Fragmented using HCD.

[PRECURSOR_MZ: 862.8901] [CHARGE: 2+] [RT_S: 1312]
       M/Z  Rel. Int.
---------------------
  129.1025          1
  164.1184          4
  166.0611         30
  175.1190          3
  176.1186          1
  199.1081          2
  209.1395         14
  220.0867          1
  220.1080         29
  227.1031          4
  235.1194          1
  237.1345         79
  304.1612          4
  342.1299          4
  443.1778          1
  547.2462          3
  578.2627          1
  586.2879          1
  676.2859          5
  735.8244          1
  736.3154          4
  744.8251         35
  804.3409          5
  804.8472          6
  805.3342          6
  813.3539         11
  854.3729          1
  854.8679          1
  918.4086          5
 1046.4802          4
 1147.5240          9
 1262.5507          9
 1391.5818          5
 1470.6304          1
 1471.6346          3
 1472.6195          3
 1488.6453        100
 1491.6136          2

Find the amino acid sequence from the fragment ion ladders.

Neutral precursor mass: 1723.766 Da, from m/z 862.8901 at charge 2+.

y series, read from the C-terminus, starting from water plus a proton (19.018):
y1 175.1190: +156.1012 = R
y2 304.1612: +129.0422 = E
y4 547.2462: +243.0850 = a gap that could be D + Q, or E + N, or G + W
y5 676.2859: +129.0397 = E
y6 805.3342: +129.0483 = E
y7 918.4086: +113.0744 = L/I
y8 1046.4802: +128.0716 = Q
y9 1147.5240: +101.0438 = T
y10 1262.5507: +115.0267 = D
y11 1391.5818: +129.0311 = E
y12 1488.6453: +97.0635 = P
Step from the last y ion to MH+: 236.13 = a gap that could be H + V

Beginning at a proton (1.007), read the b ions from the N-terminus:
b2 237.1345: +236.1272 = a gap that could be H + V
b ion 578.2627: +341.1282 = an unread stretch

So far the sequence reads [gap 236.1272]PEDTQLEE[gap 243.0850]ER, with masses in place of the unread parts. Read L as L or I.

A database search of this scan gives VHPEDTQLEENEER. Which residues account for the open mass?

236.1272 = VH (calculated 236.127)
243.0850 = NE (calculated 243.086)
Total: 1723.765 Da calculated, 1723.766 Da from the precursor.

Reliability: almost certain, 99%
Fragment annotation: 1488.6453 is y12, 237.1345 is b2, 744.8251 is y12++, 209.1395 is a2, 813.3539 is y13++, 1262.5507 is y10, 1147.5240 is y9, 804.8472 is y13-NH3++, 805.3342 is y6, 676.2859 is y5, 918.4086 is y7, 1391.5818 is y11, 1046.4802 is y8, 342.1299 is PED internal, 736.3154 is y12-NH3++, 304.1612 is y2, 227.1031 is PE internal, 547.2462 is y4, 175.1190 is y1, 199.1081 is PE-CO internal, 235.1194 is HP internal, 1470.6304 is y12-H2O, 443.1778 is PEDT internal, 578.2627 is b5, 854.8679 is precursor-NH3++ M+1, 735.8244 is y12-H2O++, 854.3729 is precursor-NH3++